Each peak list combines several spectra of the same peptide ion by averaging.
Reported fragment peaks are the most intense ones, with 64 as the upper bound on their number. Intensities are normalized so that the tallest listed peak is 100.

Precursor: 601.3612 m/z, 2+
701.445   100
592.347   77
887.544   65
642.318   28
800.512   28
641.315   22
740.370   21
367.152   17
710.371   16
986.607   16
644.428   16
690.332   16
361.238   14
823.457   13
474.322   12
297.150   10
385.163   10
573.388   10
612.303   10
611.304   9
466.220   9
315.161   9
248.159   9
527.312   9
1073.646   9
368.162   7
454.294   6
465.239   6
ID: QSVSVGAVIITK - 99%
PTMs: none; Matched intensity: 74%; Bonds covered: 10 of 11
Fragment annotation: {"701.45": "y7", "592.35": "precursor-H2O++", "887.54": "y9", "800.51": "y8", "710.37": "b8-H2O", "986.61": "y10", "644.43": "y6", "361.24": "y3", "823.46": "b9-H2O", "474.32": "y4", "297.15": "b3-H2O", "385.16": "b4-NH3", "573.39": "y5", "611.30": "b7-H2O", "315.16": "b3", "248.16": "y2", "1073.65": "y11"}

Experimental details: The analysed material came from Zea mays. Peptides were fragmented with CID.